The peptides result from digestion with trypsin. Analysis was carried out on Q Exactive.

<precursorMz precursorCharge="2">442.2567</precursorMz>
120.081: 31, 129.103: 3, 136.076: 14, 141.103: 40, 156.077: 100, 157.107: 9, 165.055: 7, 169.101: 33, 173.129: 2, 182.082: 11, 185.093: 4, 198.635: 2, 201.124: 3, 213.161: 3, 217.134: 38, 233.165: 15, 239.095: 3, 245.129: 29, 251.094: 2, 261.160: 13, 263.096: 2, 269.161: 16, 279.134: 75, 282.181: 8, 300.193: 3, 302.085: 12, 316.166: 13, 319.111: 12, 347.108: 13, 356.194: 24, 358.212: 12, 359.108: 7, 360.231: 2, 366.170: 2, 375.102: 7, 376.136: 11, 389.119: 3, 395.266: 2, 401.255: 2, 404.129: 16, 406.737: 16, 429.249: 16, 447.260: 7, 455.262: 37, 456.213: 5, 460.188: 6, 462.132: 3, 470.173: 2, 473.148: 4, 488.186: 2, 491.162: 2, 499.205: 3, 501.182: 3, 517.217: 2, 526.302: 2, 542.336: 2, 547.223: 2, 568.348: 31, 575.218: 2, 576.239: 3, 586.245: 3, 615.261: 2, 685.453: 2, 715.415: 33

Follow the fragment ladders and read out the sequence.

For precursor m/z 442.2567 and charge 2+: neutral mass 882.499 Da.

We read the y series from the C-terminus, starting from water plus a proton (19.018):
y1 156.077: +137.059 = H
y2 269.161: +113.084 = L/I
y3 356.194: +87.033 = S
y4 455.262: +99.068 = V
y5 568.348: +113.086 = L/I
y6 715.415: +147.067 = F
Whole peptide (MH+) minus the last y ion: 168.09 = a mass that would fit A + P

Reading the b ions from the N-terminus, with a proton (1.007) as the start:
b? 316.166: +315.159 = an unassigned stretch
b? 429.249: +113.083 = L/I

Together the steps give [168.09]FLVSLH, with each open stretch written as its mass. L is written for L/I.

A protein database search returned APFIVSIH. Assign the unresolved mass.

- AP: calculated 168.090, observed 168.09
Whole peptide: calculated 882.496 Da, measured 882.499.

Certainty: 0.99
Fragment assignments: 120.081: Imm-F; 141.103: a2; 156.077: y1; 173.129: internal SI-28; 201.124: internal SI; 213.161: internal IV; 217.134: internal PF-28; 233.165: internal FI-28; 245.129: internal PF; 261.160: internal FI; 269.161: y2; 282.181: internal IVS-18; 300.193: internal IVS; 316.166: b3; 356.194: y3; 358.212: y6^2+; 360.231: internal FIV; 401.255: a4; 406.737: y7^2+; 429.249: b4; 447.260: internal FIVS; 455.262: y4; 568.348: y5; 715.415: y6